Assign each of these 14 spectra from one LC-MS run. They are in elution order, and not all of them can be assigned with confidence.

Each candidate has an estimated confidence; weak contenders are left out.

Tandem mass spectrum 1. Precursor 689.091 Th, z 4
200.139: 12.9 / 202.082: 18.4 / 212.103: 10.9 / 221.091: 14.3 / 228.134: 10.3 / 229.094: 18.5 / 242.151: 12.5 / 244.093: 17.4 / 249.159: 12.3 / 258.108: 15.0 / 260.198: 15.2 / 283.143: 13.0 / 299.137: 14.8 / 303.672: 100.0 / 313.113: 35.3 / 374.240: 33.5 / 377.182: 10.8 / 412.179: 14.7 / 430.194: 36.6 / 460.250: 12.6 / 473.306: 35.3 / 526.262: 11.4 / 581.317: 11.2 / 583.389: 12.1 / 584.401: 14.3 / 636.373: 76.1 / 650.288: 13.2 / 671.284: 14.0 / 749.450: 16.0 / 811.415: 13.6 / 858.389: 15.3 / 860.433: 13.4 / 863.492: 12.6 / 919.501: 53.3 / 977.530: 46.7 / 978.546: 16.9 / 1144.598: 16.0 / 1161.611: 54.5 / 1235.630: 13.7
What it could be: {"SSSSVTSSQLQNNASNPSNNLYVNLK": "90%"}
Peak annotations: y2 = 260.198; y3 = 374.240; y4 = 473.306; y5 = 636.373; y6 = 749.450; y7 = 863.492; y8 = 977.530; y10 = 1161.611; y10^2 = 581.317; y10-NH3 = 1144.598; b3-H2O = 244.093; b5-H2O = 430.194; int NL-CO = 200.139; int SN = 202.082; int NP = 212.103; int NL = 228.134; int NN = 229.094; int YVN = 377.182; int PSNNL = 526.262

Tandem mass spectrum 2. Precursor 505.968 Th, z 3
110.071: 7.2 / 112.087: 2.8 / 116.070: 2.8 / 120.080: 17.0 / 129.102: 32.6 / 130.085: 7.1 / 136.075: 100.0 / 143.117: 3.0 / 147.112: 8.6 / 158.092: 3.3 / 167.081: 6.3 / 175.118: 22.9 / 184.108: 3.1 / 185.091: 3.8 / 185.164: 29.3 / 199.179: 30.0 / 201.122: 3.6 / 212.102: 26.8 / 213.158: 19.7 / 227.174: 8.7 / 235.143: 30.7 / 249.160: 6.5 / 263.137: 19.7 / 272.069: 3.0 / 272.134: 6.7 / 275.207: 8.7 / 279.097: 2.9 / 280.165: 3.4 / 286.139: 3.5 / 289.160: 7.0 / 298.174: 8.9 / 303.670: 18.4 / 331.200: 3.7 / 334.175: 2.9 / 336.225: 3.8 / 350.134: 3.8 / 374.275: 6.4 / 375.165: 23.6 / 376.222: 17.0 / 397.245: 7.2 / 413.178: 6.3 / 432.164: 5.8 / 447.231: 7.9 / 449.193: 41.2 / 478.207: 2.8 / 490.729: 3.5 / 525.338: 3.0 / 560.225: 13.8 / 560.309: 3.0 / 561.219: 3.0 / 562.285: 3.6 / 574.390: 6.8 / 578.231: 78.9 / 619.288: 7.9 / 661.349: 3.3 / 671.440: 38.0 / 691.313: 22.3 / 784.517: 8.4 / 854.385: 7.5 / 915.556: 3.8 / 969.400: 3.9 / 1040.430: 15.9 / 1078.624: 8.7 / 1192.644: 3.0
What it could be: {"ILPNYMIPSIVKK": "99%"}
Peak annotations: y1 = 147.112; y2 = 275.207; y3 = 374.275; y5 = 574.390; y6 = 671.440; y6^2 = 336.225; y7 = 784.517; y8 = 915.556; y9 = 1078.624; b2 = 227.174; y1-H2O = 129.102; y1-NH3 = 130.085; a2 = 199.179; int IPS-H2O = 280.165; int IPS = 298.174; int PNY = 375.165; int PSIV = 397.245; int PSIVK = 525.338; int PNYMI = 619.288; Imm-Y = 136.075
Looks chimeric with: IVYVADYIEC(+57.02)NR (3+, m/z 505.58): y1 = 175.118; b2 = 213.158; y2 = 289.160; b3 = 376.222; y3 = 449.193; y4 = 578.231; b6 = 661.349; y5 = 691.313; y7 = 969.400

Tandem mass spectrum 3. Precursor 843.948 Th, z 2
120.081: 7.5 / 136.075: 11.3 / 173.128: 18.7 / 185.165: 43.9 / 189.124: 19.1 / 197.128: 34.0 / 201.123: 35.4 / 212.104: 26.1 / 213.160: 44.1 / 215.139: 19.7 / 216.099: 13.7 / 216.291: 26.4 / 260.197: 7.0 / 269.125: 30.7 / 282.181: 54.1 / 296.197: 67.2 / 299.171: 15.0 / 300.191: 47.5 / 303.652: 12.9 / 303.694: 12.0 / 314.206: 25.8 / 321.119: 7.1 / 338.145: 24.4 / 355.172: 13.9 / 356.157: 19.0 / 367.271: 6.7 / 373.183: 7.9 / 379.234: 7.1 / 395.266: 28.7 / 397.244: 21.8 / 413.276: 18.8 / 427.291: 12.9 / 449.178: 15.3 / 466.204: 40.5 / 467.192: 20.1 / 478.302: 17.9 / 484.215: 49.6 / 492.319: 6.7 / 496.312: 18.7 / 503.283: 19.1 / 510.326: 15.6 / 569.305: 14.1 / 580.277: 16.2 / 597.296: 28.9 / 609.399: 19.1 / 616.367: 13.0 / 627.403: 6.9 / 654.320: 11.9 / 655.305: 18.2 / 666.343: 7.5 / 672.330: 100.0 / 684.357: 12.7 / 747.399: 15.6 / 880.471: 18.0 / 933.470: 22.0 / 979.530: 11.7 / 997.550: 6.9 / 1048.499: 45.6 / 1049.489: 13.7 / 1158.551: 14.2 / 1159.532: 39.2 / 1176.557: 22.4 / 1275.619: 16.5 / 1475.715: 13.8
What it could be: {"LTVLTVDSSVPNGSQIG": "90%"}
Peak annotations: y2 = 189.124; y7 = 672.330; b2 = 215.139; b3 = 314.206; b4 = 427.291; b6 = 627.403; y3-H2O = 299.171; y7-H2O = 654.320; y7-NH3 = 655.305; b2-H2O = 197.128; b3-H2O = 296.197; b5-H2O = 510.326; b6-H2O = 609.399; b10-H2O = 997.550; int PNG = 269.125; int PNGS = 356.157; int VLTV = 413.276; int PNGSQ = 484.215; int PNGSQI = 597.296

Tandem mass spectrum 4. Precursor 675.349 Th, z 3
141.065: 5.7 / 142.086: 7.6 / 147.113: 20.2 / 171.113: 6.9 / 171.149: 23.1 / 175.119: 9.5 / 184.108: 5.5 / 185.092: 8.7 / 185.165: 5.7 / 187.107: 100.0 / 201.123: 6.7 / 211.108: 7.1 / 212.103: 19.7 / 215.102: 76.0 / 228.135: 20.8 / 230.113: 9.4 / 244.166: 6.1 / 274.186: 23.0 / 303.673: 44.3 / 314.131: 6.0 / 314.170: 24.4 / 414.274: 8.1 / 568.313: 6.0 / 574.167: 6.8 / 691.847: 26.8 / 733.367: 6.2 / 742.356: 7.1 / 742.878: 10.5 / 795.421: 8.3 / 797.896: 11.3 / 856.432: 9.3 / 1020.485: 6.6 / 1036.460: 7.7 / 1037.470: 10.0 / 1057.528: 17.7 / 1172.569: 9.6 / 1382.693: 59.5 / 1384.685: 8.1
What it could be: {"DVVVQTPLDFDRYLSEK": "90%"}
Peak annotations: y1 = 147.113; y8 = 1057.528; y11 = 1382.693; y11^2 = 691.847; b2 = 215.102; b3 = 314.170; y12-H2O^2 = 733.367; y13-NH3^2 = 797.896; a2 = 187.107; int LS = 201.123; int QT-H2O = 212.103; int VQ = 228.135; int QT = 230.113

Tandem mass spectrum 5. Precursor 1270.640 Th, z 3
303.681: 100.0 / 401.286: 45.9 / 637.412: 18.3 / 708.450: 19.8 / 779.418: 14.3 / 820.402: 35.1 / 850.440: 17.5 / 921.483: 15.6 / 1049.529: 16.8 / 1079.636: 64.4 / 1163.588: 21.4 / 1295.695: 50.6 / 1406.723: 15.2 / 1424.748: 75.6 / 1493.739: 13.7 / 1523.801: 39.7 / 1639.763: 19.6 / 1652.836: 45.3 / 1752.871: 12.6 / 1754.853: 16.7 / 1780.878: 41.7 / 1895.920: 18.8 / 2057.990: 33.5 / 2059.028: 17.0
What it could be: {"VMLNALHAAQNSQNFIYNGAEVETDGNSLAHVILR": "90%"}
Peak annotations: y3 = 401.286; y5 = 637.412; y6 = 708.450; y10 = 1079.636; y12 = 1295.695; y13 = 1424.748; y14 = 1523.801; y15 = 1652.836; y17 = 1780.878; y19 = 2057.990; b7 = 779.418; b8 = 850.440; b9 = 921.483; b10 = 1049.529; b11 = 1163.588; b15 = 1639.763; b15^2 = 820.402; b16 = 1752.871; y13-H2O = 1406.723

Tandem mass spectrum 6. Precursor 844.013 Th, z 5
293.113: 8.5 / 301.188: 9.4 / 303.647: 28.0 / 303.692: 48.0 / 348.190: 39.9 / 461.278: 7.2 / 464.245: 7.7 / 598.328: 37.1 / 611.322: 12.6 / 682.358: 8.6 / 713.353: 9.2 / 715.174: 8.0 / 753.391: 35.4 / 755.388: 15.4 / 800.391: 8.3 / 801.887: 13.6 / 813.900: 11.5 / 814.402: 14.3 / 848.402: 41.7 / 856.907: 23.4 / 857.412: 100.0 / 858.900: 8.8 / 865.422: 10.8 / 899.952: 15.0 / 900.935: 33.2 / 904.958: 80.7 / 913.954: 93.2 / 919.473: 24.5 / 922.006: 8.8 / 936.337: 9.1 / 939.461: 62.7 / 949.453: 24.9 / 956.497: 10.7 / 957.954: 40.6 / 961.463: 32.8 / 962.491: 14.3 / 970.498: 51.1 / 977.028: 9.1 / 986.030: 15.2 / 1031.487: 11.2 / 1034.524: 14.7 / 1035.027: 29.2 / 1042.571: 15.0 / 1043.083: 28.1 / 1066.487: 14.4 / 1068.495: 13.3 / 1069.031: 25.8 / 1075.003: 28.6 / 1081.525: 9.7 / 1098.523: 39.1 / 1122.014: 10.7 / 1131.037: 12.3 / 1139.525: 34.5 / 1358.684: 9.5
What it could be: {"GAFTQHIEESLRQESLIQSFNAQDQFIHTFDHLNSK": "90%"}
Peak annotations: y3 = 348.190; y4 = 461.278; y5 = 598.328; y6 = 713.353; y8 = 961.463; y9 = 1098.523; y11 = 1358.684; y14^2 = 865.422; y15^2 = 900.935; y16^2 = 957.954; y17^2 = 1031.487; y18^2 = 1075.003; b7 = 755.388; b14^2 = 813.900; b15^2 = 857.412; b16^2 = 913.954; b17^2 = 970.498; b18^2 = 1034.524; y9-NH3 = 1081.525; y14-NH3^2 = 856.907; y16-NH3^2 = 949.453; y18-NH3^2 = 1066.487; b15-H2O^2 = 848.402; b16-H2O^2 = 904.958; b19-H2O^2 = 1069.031; b14^2+i = 814.402; b18^2+i = 1035.027
Looks chimeric with: AAM(+15.99)DDMGLDYYEAEGEAAFYGPK (3+, m/z 844.02): y3 = 301.188; y6 = 682.358; y7 = 753.391; b9 = 936.337; y9 = 939.461; y10 = 1068.495

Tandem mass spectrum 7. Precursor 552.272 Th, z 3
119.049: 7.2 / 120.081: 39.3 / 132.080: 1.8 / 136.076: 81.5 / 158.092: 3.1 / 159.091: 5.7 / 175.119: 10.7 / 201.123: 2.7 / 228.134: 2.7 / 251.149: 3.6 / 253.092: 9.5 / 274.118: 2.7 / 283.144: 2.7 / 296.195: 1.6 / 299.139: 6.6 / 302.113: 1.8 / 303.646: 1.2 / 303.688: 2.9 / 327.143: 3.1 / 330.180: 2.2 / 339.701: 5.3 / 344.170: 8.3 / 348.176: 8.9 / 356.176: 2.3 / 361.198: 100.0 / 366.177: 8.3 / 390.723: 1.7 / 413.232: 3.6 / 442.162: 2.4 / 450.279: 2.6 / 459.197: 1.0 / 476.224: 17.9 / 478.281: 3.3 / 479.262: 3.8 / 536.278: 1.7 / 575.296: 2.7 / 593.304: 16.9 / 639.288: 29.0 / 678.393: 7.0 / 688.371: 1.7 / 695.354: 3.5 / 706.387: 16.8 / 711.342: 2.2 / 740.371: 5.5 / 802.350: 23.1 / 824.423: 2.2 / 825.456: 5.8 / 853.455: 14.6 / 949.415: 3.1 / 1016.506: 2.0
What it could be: {"GGLLHDLFYYDWR": "99%"}
Peak annotations: y1 = 175.119; y2 = 361.198; y3 = 476.224; y4 = 639.288; y5 = 802.350; y6 = 949.415; b3 = 228.134; b5 = 478.281; b6 = 593.304; b7 = 706.387; b8 = 853.455; y1-NH3 = 158.092; y2-NH3 = 344.170; y3-NH3 = 459.197; b6-H2O = 575.296; b7-H2O = 688.371; a5 = 450.279; a7 = 678.393; a8 = 825.456; int LH = 251.149; int HD = 253.092; int DW-CO = 274.118; int DW = 302.113; int LHD = 366.177; int YYD = 442.162; int LLHD = 479.262; Imm-F = 120.081; Imm-Y = 136.076; Imm-W = 159.091

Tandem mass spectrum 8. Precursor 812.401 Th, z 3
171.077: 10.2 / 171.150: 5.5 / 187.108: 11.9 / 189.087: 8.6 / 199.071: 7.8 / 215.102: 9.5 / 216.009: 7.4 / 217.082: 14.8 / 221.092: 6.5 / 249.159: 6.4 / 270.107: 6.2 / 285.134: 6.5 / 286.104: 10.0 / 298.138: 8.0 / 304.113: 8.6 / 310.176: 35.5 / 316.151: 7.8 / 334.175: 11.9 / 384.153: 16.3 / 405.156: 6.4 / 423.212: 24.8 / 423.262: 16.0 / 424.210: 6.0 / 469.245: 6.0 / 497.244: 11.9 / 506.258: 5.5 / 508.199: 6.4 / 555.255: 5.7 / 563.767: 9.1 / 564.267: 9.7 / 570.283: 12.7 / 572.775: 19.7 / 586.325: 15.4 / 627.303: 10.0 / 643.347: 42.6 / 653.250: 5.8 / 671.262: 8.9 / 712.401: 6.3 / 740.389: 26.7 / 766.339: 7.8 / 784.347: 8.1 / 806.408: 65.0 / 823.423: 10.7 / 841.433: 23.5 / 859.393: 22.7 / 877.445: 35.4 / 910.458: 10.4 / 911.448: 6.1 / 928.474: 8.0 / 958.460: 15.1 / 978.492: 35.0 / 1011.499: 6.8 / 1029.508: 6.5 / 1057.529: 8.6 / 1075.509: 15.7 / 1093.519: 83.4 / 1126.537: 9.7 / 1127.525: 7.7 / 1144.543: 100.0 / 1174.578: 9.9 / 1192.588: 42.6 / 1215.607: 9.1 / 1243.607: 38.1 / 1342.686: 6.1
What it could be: {"WVHFGLTSTDVVDTAYGYLYK": "99%"}
Peak annotations: y2 = 310.176; y3 = 423.262; y4 = 586.325; y5 = 643.347; y6 = 806.408; y7 = 877.445; y8 = 978.492; y9 = 1093.519; y10 = 1192.588; b3 = 423.212; b4 = 570.283; b5 = 627.303; b6 = 740.389; b7 = 841.433; b8 = 928.474; b9 = 1029.508; b10 = 1144.543; b10^2 = 572.775; b11 = 1243.607; b12 = 1342.686; y10-H2O = 1174.578; b7-H2O = 823.423; b8-H2O = 910.458; b9-H2O = 1011.499; b9-H2O^2 = 506.258; b10-H2O = 1126.537; b10-H2O^2 = 563.767; a11 = 1215.607; int TS-H2O = 171.077; int DV-CO = 187.108; int TS = 189.087; int TD-H2O = 199.071; int DV = 215.102; int TD = 217.082; int YG = 221.092; int HF = 285.134; int STD-H2O = 286.104; int TDV-H2O = 298.138; int STD = 304.113; int TDV = 316.151; int GYL = 334.175; int YGY = 384.153; b10-H2O^2+i = 564.267

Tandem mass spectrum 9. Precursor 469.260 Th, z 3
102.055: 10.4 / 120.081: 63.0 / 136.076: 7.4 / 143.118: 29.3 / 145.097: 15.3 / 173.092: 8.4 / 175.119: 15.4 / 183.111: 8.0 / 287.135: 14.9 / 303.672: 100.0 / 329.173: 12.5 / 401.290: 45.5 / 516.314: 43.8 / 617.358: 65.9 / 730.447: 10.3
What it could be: {"TANLFELTDLIR": "99%"}
Peak annotations: y1 = 175.119; y3 = 401.290; y4 = 516.314; y5 = 617.358; y6 = 730.447; b2 = 173.092; b3 = 287.135; a2 = 145.097; Imm-E = 102.055; Imm-F = 120.081

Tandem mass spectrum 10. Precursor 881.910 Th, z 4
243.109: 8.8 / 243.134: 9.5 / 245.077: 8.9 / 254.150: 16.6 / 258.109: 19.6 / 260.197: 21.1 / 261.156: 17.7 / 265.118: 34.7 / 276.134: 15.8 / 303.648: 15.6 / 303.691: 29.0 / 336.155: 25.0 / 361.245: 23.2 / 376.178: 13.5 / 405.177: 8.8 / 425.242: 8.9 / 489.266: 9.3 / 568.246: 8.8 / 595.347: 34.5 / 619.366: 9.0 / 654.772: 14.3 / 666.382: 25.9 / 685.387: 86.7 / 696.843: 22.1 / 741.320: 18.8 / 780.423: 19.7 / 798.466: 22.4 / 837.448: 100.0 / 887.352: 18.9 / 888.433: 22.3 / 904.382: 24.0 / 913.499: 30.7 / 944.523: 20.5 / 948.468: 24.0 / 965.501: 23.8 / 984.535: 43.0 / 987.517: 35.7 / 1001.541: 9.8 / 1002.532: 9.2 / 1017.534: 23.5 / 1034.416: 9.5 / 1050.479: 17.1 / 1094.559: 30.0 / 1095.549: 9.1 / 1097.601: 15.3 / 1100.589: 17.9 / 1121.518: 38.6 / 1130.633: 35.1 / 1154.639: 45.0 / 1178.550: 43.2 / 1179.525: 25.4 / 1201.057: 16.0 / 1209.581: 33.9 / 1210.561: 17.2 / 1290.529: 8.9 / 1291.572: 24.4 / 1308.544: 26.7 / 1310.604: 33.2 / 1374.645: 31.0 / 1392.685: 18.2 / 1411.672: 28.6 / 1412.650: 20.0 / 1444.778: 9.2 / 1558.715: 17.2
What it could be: {"TYAYNQYFQELASQSTAFTTDEQGNASFTIK": "99%"}
Peak annotations: y2 = 260.197; y3 = 361.245; y5 = 595.347; y6 = 666.382; y7 = 780.423; y8 = 837.448; y9 = 965.501; y10 = 1094.559; y11 = 1209.581; y12 = 1310.604; y13 = 1411.672; y14 = 1558.715; b2 = 265.118; b3 = 336.155; b6 = 741.320; b7 = 904.382; b9 = 1179.525; b10 = 1308.544; y9-NH3 = 948.468; b7-NH3 = 887.352; b8-NH3 = 1034.416; b10-H2O = 1290.529; int NQ = 243.109; int EL = 243.134; int DE = 245.077; int QE = 258.109; int FQ = 276.134; int FQE = 405.177
Looks chimeric with: DLGYYHSTLAGLTVGIADIPVIDNK (3+, m/z 882.47): y2 = 261.156; y4 = 489.266; y6 = 685.387; y8 = 913.499; y9 = 984.535; y11 = 1154.639; b11 = 1178.550; b13 = 1392.685

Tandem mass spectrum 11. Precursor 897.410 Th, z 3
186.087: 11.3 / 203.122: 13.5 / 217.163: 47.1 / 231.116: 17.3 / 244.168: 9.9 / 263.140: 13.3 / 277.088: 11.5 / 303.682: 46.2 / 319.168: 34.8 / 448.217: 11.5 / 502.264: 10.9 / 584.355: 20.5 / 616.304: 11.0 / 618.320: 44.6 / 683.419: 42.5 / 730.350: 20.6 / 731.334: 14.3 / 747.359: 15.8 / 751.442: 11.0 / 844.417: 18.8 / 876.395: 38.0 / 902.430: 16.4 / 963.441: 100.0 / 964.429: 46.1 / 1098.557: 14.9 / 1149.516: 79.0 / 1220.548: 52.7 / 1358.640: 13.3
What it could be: {"VYEM(+15.99)FMGPLDASIAWSEEGLEGSR": "50%", "VYEMFM(+15.99)GPLDASIAWSEEGLEGSR": "40%"}
Peak annotations, assuming the first: y3 = 319.168; y4 = 448.217; y6 = 618.320; y7 = 747.359; y8 = 876.395; y9 = 963.441; y10 = 1149.516; y11 = 1220.548; b2 = 263.140; y7-NH3 = 730.350; int EM(+15.99) = 277.088

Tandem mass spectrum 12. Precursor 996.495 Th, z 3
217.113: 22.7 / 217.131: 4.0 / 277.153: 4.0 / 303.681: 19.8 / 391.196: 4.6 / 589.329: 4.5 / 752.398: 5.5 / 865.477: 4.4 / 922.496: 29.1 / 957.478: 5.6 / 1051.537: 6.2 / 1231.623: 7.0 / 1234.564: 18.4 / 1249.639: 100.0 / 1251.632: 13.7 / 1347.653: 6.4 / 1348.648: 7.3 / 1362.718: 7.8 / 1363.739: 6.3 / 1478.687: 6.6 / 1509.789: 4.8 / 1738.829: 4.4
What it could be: {"YLNPPETTNFGIMFLPTEGLYSEVVR": "90%"}
Peak annotations: y5 = 589.329; y6 = 752.398; y7 = 865.477; y8 = 922.496; y9 = 1051.537; y11 = 1249.639; y12 = 1362.718; y13 = 1509.789; b2 = 277.153; b3 = 391.196; b11 = 1234.564; b12 = 1347.653; b13 = 1478.687; b15 = 1738.829; y11-H2O = 1231.623; b12+i = 1348.648

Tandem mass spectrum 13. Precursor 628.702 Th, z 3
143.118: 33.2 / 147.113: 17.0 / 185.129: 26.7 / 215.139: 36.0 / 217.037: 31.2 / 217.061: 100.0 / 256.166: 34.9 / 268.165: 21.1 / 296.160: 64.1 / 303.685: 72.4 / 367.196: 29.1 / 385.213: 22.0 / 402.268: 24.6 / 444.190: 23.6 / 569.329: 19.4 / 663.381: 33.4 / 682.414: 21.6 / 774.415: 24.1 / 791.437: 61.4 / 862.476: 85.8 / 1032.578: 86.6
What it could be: {"ELAAIIAAVGLAQNFAALK": "90%"}
Peak annotations: y1 = 147.113; y4 = 402.268; y6 = 663.381; y7 = 791.437; y8 = 862.476; y10 = 1032.578; b4 = 385.213; b7 = 682.414; y7-NH3 = 774.415; b3-H2O = 296.160; b4-H2O = 367.196; a2 = 215.139; int LA = 185.129; int LAA = 256.166

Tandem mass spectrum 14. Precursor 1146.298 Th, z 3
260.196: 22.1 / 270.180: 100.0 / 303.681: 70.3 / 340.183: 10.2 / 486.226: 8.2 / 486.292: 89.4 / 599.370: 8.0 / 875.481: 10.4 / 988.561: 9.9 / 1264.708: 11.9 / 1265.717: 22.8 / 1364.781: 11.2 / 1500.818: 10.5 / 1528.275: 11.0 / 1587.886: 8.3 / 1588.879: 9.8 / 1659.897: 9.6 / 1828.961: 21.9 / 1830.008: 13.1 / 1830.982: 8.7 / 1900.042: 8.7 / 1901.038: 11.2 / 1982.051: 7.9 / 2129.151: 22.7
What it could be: {"VAVIGGGNSGLEAAIDLAGLASHVYILEFLPELK": "90%"}
Peak annotations: y2 = 260.196; y4 = 486.292; y5 = 599.370; y7 = 875.481; y8 = 988.561; y10 = 1264.708; y12 = 1500.818; y13 = 1587.886; y17 = 1900.042; b3 = 270.180; int LPE = 340.183; y13+i = 1588.879; y17+i = 1901.038

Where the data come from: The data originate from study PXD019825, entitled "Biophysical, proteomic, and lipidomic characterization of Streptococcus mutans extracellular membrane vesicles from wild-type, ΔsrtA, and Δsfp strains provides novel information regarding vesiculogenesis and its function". Source species: Streptococcus mutans serotype C. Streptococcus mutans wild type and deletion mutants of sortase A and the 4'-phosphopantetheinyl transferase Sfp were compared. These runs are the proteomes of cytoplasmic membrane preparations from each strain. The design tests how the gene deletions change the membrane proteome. Conditions of this sample: material: cytoplasmic membrane; medium: Terleckyj defined medium; genotype: wild type. The proteins had been digested by trypsin. The peptides were measured on Q Exactive HF.